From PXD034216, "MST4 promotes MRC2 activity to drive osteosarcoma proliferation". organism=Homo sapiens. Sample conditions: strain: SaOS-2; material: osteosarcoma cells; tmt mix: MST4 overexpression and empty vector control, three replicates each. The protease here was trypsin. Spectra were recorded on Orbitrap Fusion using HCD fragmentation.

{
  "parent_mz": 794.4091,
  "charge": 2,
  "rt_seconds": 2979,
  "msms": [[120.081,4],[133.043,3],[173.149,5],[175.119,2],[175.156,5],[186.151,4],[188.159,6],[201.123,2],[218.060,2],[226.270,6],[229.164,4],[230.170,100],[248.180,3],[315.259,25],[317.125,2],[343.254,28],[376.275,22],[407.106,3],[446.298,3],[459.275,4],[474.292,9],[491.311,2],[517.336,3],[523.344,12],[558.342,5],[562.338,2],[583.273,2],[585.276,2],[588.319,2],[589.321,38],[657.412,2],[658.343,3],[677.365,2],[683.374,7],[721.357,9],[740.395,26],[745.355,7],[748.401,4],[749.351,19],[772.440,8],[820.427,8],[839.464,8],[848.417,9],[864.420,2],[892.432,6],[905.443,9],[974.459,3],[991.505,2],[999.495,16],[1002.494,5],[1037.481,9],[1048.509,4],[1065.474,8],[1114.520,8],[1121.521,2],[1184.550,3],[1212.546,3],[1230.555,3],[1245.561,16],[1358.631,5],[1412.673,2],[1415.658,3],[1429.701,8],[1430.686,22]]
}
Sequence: (+229.16)-IMDC(+57.02)VGC(+57.02)FK(+229.16)
Est. probability: 0.99
Competing matches: none close
Chemical formula: C63[13C]8H116N14[15N]2O18S3 | Share of listed intensity explained: 73% | Bond coverage: 8 of 8 | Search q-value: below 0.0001 | Protein match: ERO1-like protein alpha (ERO1A, Q96HE7) | Residues: 388-396 | Protein's organism: Homo sapiens | Precursor neutral mass: 1586.804 Da | Residues the ladder does not order: none
Annotated peaks:
ion	m/z
y1	376.28
y2	523.34
y3	683.37
y4	740.40
y5	839.46
y6	999.50
y7	1114.52
y8	1245.56
b1	343.25
b2	474.29
b3	589.32
b4	749.35
b5	848.42
b6	905.44
b7	1065.47
b8	1212.55
a1	315.26
a2	446.30
a4	721.36
a5	820.43
a7	1037.48
a8	1184.55
internal GC(+57.02)	218.06
internal C(+57.02)VG	317.13
internal MDC(+57.02)	407.11
immonium F	120.08
immonium C(cam)	133.04
tag ion	230.17